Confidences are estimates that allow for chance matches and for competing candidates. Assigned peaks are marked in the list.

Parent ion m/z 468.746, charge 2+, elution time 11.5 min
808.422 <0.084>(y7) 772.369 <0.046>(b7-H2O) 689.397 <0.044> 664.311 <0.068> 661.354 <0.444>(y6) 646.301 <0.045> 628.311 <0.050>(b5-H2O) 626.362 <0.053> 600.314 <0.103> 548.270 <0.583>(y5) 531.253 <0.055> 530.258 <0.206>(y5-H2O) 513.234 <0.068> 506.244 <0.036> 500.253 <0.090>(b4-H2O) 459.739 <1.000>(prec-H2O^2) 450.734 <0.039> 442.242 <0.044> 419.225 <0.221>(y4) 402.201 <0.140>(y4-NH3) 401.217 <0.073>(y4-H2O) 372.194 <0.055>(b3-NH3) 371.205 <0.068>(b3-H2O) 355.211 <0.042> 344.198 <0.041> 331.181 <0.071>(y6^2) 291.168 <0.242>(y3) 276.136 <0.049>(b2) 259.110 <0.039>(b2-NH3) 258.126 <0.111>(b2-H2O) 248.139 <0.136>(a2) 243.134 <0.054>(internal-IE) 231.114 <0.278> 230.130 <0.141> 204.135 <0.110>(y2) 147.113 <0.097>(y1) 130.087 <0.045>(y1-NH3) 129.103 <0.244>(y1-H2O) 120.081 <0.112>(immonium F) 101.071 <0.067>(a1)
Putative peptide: QFIEQSGK (0.99)
Modifications: none | Theoretical neutral mass: 935.4712 Da | Intensity explained: 81% | Backbone bonds with an ion: 7 of 7 | Taxon: Nitratidesulfovibrio vulgaris | Residues whose order the peaks leave open: none

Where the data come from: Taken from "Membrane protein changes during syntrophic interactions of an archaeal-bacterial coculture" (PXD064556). The study covers Nitratidesulfovibrio vulgaris str. Hildenborough and Methanococcus maripaludis S2. Experimental condition: material: whole cells; medium: CCMA medium, anaerobic, 37 °C; time: stationary phase. Digested with trypsin. Acquisition details: instrument Orbitrap Exploris 480, fragmentation HCD.